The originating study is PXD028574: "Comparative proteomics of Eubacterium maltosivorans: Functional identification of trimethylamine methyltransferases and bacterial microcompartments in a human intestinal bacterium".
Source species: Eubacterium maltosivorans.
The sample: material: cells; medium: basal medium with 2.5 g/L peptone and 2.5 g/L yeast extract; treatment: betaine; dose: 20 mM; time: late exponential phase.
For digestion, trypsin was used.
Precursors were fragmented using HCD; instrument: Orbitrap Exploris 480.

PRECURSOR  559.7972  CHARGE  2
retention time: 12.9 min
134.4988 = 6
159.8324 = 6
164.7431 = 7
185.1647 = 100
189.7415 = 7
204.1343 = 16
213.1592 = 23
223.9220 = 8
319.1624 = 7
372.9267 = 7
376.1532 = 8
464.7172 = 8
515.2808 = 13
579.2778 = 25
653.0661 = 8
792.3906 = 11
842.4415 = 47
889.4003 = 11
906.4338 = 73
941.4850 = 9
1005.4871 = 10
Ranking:
- LVNNVM(ox)LDGK (99%)
PTMs: oxidation on M6
Molecular formula: C47H83N13O16S
Theoretical neutral mass: 1117.5801 Da
Backbone bonds with an ion: 5 of 9
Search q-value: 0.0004
Source protein: Small ribosomal subunit protein uS7 (rpsG, A0A4P9C8U5)
Position in protein: 26-35
Species: Eubacterium maltosivorans
Measured neutral mass: 1117.580 Da
Stretches of unproven order: L1-V2, N4-V5, M6-L7, G9-K10
Fragment annotation: a(2) = 185.16; y(2) = 204.13; b(2) = 213.16; y(3) = 319.16; int M(ox)LD = 376.15; y(5)-CH4SO = 515.28; y(5) = 579.28; y(7) = 792.39; y(8)-NH3 = 889.40; y(8) = 906.43